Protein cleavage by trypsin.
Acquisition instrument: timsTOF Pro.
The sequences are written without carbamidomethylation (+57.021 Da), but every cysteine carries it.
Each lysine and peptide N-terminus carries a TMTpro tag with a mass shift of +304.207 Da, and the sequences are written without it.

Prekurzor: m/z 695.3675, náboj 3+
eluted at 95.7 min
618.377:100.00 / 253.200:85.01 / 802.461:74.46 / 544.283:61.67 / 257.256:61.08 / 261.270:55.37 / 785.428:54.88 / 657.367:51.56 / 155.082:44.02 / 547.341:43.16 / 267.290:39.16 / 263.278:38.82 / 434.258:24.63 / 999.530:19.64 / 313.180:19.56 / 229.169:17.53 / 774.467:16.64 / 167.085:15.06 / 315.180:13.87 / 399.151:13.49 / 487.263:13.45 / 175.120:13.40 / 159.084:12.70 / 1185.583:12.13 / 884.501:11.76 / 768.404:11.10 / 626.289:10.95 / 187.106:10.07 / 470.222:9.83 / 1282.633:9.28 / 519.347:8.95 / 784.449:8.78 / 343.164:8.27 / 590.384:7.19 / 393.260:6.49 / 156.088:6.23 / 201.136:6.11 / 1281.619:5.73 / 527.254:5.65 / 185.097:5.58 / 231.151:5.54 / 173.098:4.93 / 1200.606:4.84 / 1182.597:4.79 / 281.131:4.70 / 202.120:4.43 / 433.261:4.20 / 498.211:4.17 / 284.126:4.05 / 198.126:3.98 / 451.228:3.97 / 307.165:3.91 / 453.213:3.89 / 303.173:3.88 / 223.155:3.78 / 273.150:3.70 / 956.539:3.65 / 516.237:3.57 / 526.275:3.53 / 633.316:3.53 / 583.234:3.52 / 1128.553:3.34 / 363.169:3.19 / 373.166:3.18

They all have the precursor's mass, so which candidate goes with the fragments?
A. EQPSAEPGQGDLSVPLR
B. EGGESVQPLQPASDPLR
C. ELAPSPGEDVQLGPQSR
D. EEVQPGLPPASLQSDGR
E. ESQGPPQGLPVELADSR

Select C (ELAPSPGEDVQLGPQSR). b and y ions with a match: 2 for A, 2 for B, 16 for C, 2 for D and 3 for E.

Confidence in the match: 99%
Annotated peaks: int. PG at 155.082; y(1) at 175.120; int. PGE at 284.126; int. DVQ at 343.164; int. PGED at 399.151; b(1) at 434.258; y(4) at 487.263; a(2) at 519.347; y(5)-H2O at 526.275; y(5)-NH3 at 527.254; y(5) at 544.283; b(2) at 547.341; int. PSPGED at 583.234; a(3) at 590.384; b(3) at 618.377; y(12)-NH3++ at 633.316; y(6) at 657.367; y(7)-NH3 at 768.404; a(5) at 774.467; b(5)-H2O at 784.449; y(7) at 785.428; b(5) at 802.461; y(8) at 884.501; b(7) at 956.539; y(9) at 999.530; y(10) at 1128.553; b(9)-H2O at 1182.597; y(11) at 1185.583; b(9) at 1200.606; y(12) at 1282.633